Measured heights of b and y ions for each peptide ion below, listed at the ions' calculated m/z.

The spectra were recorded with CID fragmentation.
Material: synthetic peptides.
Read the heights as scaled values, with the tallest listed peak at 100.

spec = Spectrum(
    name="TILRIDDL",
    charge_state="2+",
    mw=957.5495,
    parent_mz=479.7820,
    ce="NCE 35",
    ions={215.139: (33, "b2"), 247.129: (9, "y2"), 328.223: (3, "b3"), 362.156: (2, "y3"), 372.716: (1, "y6^2"), 414.235: (9, "b7^2"), 429.258: (2, "y7^2"), 484.324: (2, "b4"), 597.408: (7, "b5"), 631.341: (10, "y5"), 712.435: (13, "b6"), 744.425: (100, "y6"), 827.462: (15, "b7")}
)

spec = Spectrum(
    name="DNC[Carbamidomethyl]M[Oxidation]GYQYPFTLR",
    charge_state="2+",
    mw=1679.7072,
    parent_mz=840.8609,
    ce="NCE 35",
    ions={288.203: (3, "y2"), 389.251: (5, "y3"), 390.108: (3, "b3"), 536.319: (2, "y4"), 537.143: (3, "b4"), 594.165: (2, "b5"), 633.372: (100, "y5"), 726.326: (26, "y11^2"), 757.228: (8, "b6"), 783.347: (4, "y12^2"), 796.435: (46, "y6"), 885.287: (11, "b7"), 924.494: (27, "y7"), 1048.350: (40, "b8"), 1087.557: (7, "y8"), 1144.579: (16, "y9"), 1145.403: (5, "b9"), 1291.614: (9, "y10"), 1292.471: (7, "b10"), 1393.519: (3, "b11"), 1506.603: (5, "b12")}
)

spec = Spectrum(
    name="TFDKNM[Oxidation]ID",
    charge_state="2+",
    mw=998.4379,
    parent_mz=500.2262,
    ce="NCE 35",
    ions={247.129: (4, "y2"), 249.123: (21, "b2"), 364.150: (6, "b3"), 377.165: (18, "b6^2"), 394.164: (2, "y3"), 433.707: (45, "b7^2"), 449.702: (10, "y7^2"), 492.245: (19, "b4"), 606.288: (2, "b5"), 636.302: (9, "y5"), 751.329: (100, "y6"), 753.324: (27, "b6"), 866.408: (5, "b7"), 898.398: (3, "y7")}
)

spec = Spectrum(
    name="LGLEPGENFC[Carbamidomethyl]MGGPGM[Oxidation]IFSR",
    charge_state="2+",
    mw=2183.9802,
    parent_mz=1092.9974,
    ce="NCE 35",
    ions={409.219: (3, "y3"), 522.303: (3, "y4"), 696.356: (3, "b7"), 823.413: (10, "y7"), 880.435: (8, "y8"), 886.881: (100, "y16^2"), 937.456: (14, "y9"), 951.403: (5, "y17^2"), 957.468: (4, "b9"), 1007.945: (3, "y18^2"), 1036.455: (1, "y19^2"), 1068.496: (8, "y10"), 1117.498: (2, "b10"), 1228.527: (11, "y11"), 1248.539: (5, "b11"), 1305.560: (4, "b12"), 1362.582: (5, "b13"), 1375.596: (6, "y12"), 1489.638: (9, "y13"), 1516.656: (2, "b15"), 1618.681: (1, "y14"), 1663.691: (3, "b16"), 1675.703: (2, "y15"), 1772.755: (15, "y16"), 1776.775: (2, "b17"), 1923.844: (2, "b18")}
)

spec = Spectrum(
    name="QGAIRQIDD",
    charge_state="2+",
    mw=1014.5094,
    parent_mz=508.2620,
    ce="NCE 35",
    ions={249.072: (92, "y2"), 257.124: (15, "b3"), 362.156: (54, "y3"), 370.208: (31, "b4"), 384.230: (23, "b7^2"), 415.722: (15, "y7^2"), 441.743: (100, "b8^2"), 444.233: (31, "y8^2"), 490.214: (46, "y4"), 526.310: (8, "b5"), 646.315: (77, "y5"), 654.368: (8, "b6"), 759.400: (31, "y6"), 767.452: (38, "b7"), 830.437: (15, "y7"), 887.458: (31, "y8")}
)

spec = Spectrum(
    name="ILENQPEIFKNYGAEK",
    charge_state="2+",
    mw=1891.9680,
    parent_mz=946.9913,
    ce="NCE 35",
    ions={347.193: (2, "y3"), 356.218: (3, "b3"), 404.214: (5, "y4"), 470.261: (4, "b4"), 535.287: (2, "y9^2"), 567.277: (7, "y5"), 598.320: (12, "b5"), 599.809: (4, "y10^2"), 648.335: (7, "y11^2"), 663.856: (3, "b11^2"), 681.320: (15, "y6"), 695.372: (3, "b6"), 712.364: (2, "y12^2"), 745.388: (2, "b12^2"), 769.386: (25, "y13^2"), 809.415: (14, "y7"), 824.415: (12, "b7"), 833.907: (31, "y14^2"), 873.938: (3, "b15^2"), 890.449: (5, "y15^2"), 937.499: (19, "b8"), 956.484: (15, "y8"), 1069.568: (9, "y9"), 1084.567: (6, "b9"), 1198.610: (4, "y10"), 1212.662: (2, "b10"), 1295.663: (100, "y11"), 1326.705: (3, "b11"), 1423.722: (4, "y12"), 1489.769: (5, "b12"), 1537.765: (4, "y13"), 1617.827: (3, "b14"), 1666.807: (1, "y14"), 1746.870: (3, "b15")}
)

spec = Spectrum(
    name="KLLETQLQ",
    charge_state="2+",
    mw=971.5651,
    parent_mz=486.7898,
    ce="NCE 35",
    ions={147.076: (24, "y1"), 242.186: (9, "b2"), 260.160: (42, "y2"), 355.270: (24, "b3"), 357.213: (3, "b6^2"), 388.219: (12, "y3"), 413.755: (5, "b7^2"), 585.361: (18, "b5"), 618.309: (21, "y5"), 713.419: (43, "b6"), 731.393: (13, "y6"), 826.503: (100, "b7"), 844.477: (2, "y7")}
)

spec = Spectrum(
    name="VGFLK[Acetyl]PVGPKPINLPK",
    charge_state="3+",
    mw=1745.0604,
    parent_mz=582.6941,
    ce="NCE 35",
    ions={244.166: (3, "y2"), 304.166: (11, "b3"), 417.250: (5, "b4"), 482.303: (14, "y9^2"), 665.416: (100, "y12^2"), 681.429: (2, "y6"), 721.958: (61, "y13^2"), 783.476: (2, "b7"), 795.492: (25, "y14^2"), 824.003: (55, "y15^2"), 963.599: (3, "y9"), 1159.720: (2, "y11")}
)

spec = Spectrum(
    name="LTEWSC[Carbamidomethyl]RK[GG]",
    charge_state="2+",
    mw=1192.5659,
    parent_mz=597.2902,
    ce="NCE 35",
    ions={215.139: (8, "b2"), 261.156: (13, "y1"), 332.663: (5, "y4^2"), 344.182: (8, "b3"), 417.257: (17, "y2"), 425.703: (8, "y5^2"), 467.216: (4, "b7^2"), 490.224: (29, "y6^2"), 530.261: (14, "b4"), 540.748: (100, "y7^2"), 577.287: (30, "y3"), 617.293: (4, "b5"), 664.320: (71, "y4"), 777.324: (3, "b6"), 850.399: (53, "y5"), 933.425: (14, "b7"), 979.441: (28, "y6"), 1080.489: (3, "y7")}
)

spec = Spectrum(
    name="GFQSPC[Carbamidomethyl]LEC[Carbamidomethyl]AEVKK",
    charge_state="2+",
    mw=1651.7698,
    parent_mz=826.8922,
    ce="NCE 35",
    ions={275.208: (4, "y2"), 333.156: (5, "b3"), 374.276: (7, "y3"), 420.188: (10, "b4"), 503.319: (4, "y4"), 568.776: (5, "y9^2"), 574.356: (14, "y5"), 617.302: (40, "y10^2"), 660.818: (40, "y11^2"), 677.271: (2, "b6"), 724.847: (11, "y12^2"), 734.387: (21, "y6"), 790.355: (6, "b7"), 798.381: (6, "y13^2"), 863.429: (17, "y7"), 919.398: (6, "b8"), 976.513: (10, "y8"), 1079.428: (2, "b9"), 1136.544: (9, "y9"), 1150.466: (3, "b10"), 1233.597: (100, "y10"), 1279.508: (6, "b11"), 1320.629: (36, "y11"), 1378.577: (11, "b12"), 1448.687: (1, "y12"), 1506.672: (4, "b13")}
)

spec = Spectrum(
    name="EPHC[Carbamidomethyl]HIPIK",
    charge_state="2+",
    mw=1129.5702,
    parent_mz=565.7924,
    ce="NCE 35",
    ions={357.250: (9, "y3"), 452.745: (100, "y7^2"), 470.334: (2, "y4"), 492.740: (2, "b8^2"), 501.271: (19, "y8^2"), 607.393: (2, "y5"), 767.423: (3, "y6"), 774.335: (3, "b6"), 984.472: (1, "b8")}
)

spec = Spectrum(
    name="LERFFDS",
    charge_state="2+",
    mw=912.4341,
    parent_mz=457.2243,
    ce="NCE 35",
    ions={221.077: (12, "y2"), 243.134: (8, "b2"), 347.190: (2, "b5^2"), 368.145: (3, "y3"), 399.235: (7, "b3"), 404.703: (100, "b6^2"), 515.214: (3, "y4"), 546.303: (6, "b4"), 671.315: (19, "y5"), 693.372: (30, "b5"), 800.357: (4, "y6"), 808.399: (27, "b6")}
)

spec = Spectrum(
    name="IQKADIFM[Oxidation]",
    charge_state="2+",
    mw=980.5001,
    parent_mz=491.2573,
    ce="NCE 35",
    ions={166.053: (23, "y1"), 242.150: (31, "b2"), 313.122: (44, "y2"), 370.245: (4, "b3"), 408.734: (8, "b7^2"), 426.206: (15, "y3"), 434.715: (11, "y7^2"), 441.282: (6, "b4"), 541.233: (5, "y4"), 556.309: (11, "b5"), 612.270: (14, "y5"), 669.393: (32, "b6"), 740.365: (100, "y6"), 816.461: (42, "b7"), 868.423: (15, "y7")}
)